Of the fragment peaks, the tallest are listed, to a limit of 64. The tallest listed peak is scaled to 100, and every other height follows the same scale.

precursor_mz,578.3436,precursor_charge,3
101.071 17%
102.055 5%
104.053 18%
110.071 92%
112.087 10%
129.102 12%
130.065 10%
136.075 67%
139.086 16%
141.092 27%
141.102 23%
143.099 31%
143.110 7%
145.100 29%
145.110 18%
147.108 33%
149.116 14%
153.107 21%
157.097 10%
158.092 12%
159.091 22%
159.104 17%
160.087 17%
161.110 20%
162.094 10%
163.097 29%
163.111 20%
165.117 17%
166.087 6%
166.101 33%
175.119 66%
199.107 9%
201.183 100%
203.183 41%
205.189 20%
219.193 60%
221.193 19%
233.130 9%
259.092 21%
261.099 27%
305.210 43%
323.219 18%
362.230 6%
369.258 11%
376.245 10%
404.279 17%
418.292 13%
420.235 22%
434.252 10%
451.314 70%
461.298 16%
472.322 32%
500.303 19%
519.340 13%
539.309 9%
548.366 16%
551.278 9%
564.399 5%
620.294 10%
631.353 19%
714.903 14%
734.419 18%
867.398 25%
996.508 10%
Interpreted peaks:
y1	175.119
y4	472.322
y6	734.419
y8	996.508
b1 2+	369.258
b3 2+	500.303
b5 2+	631.353
y1-NH3	158.092
Imm-R-NH3	112.087
cleaved tag	305.210
Peptide: [+304.2054]-K[+304.2054]FDFDVVVR, probability 90%
Formula: C67[13C]14H129N19[15N]2O20; Monoisotopic mass: 1732.0133 Da; Mass error: -2.5 ppm; Matched intensity: 16%; Bonds covered: 4 of 8; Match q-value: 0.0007; Observed mass: 1732.009 Da; Stretches of unproven order: F2-D3, F4-D5

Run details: Sample from Prorocentrum donghaiense. Recorded for this sample: material: cells; medium: K medium in filtered seawater (30 psu); itraq mix: 19, 22, 25 and 28 °C, two biological replicates each. Cleaved with trypsin. The peptide ions were fragmented by HCD; the mass spectrometer was Q Exactive.